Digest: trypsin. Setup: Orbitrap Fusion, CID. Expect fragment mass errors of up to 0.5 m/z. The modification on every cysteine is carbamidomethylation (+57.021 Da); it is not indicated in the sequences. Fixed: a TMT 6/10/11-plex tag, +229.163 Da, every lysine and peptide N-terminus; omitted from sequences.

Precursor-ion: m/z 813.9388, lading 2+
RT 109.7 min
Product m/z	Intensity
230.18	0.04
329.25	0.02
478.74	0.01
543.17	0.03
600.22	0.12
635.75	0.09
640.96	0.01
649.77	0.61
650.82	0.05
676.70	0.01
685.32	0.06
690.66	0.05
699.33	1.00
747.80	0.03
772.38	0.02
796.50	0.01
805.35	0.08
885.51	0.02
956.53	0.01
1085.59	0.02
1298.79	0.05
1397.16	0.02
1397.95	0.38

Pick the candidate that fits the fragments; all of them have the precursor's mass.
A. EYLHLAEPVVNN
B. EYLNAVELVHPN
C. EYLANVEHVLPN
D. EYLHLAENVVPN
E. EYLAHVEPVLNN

D - EYLHLAENVVPN.

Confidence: 99%
Matched peaks: 230.18 -> y2 +PN, 329.25 -> y3 +V, 635.75 -> b3 +EYL, 772.38 -> b4 +H, 885.51 -> b5 +L, 956.53 -> b6 +A, 1085.59 -> b7 +E, 600.22 -> b8 2+ +N, 1298.79 -> b9 +V, 649.77 -> b9 2+, 1397.95 -> b10 +V, 699.33 -> b10 2+, 690.66 -> b10-H2O 2+